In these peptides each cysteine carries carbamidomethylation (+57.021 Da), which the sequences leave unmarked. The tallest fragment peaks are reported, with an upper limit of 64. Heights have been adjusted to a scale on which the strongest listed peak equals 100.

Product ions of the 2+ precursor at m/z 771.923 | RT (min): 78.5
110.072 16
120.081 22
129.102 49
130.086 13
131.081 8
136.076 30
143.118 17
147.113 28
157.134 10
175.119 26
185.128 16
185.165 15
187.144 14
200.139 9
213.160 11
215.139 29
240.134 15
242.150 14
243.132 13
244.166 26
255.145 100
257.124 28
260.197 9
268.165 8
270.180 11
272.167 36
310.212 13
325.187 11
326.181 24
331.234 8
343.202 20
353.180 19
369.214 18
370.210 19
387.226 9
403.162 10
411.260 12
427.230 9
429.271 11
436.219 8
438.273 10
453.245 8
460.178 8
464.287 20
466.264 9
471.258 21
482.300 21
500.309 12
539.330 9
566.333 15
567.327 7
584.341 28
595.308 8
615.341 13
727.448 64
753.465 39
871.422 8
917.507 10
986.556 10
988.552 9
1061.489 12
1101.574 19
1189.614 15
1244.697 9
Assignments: 129.102 [y1-18]; 130.086 [y1-17]; 147.113 [y1]; 157.134 [a2]; 185.128 [b2]; 260.197 [y2]; 331.234 [y3]; 615.341 [y11^2+]; 871.422 [b8]; 986.556 [y9]; 1101.574 [y10]
Top candidate: LAEKDGQEILDAIK
Reliability: 90%
Matched intensity: 16% | Bond coverage: 8 of 13 | Protein's organism: Tenebrio molitor | Neutral mass: 1541.831 Da | Order taken from the database: L1-A2, G6-E8, I9-D11

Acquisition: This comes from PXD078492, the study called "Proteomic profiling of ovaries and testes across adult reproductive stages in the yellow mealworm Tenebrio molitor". The sample was prepared from Tenebrio molitor. Experimental condition: material: ovary; time: 1 days post-eclosion. Digestion: trypsin. Instrument and fragmentation method: Q Exactive HF, HCD.